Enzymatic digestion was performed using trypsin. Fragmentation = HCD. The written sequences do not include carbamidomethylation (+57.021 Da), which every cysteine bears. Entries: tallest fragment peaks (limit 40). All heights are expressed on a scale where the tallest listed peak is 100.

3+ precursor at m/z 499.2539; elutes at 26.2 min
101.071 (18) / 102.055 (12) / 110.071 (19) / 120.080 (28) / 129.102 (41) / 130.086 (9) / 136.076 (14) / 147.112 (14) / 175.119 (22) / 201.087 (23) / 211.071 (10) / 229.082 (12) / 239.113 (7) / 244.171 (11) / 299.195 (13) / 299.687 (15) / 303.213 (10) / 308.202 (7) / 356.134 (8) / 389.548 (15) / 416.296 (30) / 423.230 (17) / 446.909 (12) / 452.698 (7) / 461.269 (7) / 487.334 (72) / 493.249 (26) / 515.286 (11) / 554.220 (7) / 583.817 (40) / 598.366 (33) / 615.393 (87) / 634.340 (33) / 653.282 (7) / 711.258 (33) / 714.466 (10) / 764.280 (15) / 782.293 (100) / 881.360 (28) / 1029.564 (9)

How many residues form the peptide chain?
13 amino acid residues.

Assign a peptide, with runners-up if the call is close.
1. [+42.0106]-DATHDEAVQALKR, 99%

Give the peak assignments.
175.119  y1
303.213  y2
416.296  y3
487.334  y4
244.171  y4^2
615.393  y5
308.202  y5^2
714.466  y6
1029.564  y9
515.286  y9^2
583.817  y10^2
389.548  y10^3
634.340  y11^2
423.230  y11^3
446.909  y12^3
229.082  b2
711.258  b6
356.134  b6^2
782.293  b7
881.360  b8
598.366  y5-17
299.687  y5-17^2
211.071  b2-18
764.280  b7-18
201.087  a2
493.249  parent-18^3
239.113  int. TH
101.071  immonium Q
102.055  immonium E
110.071  immonium H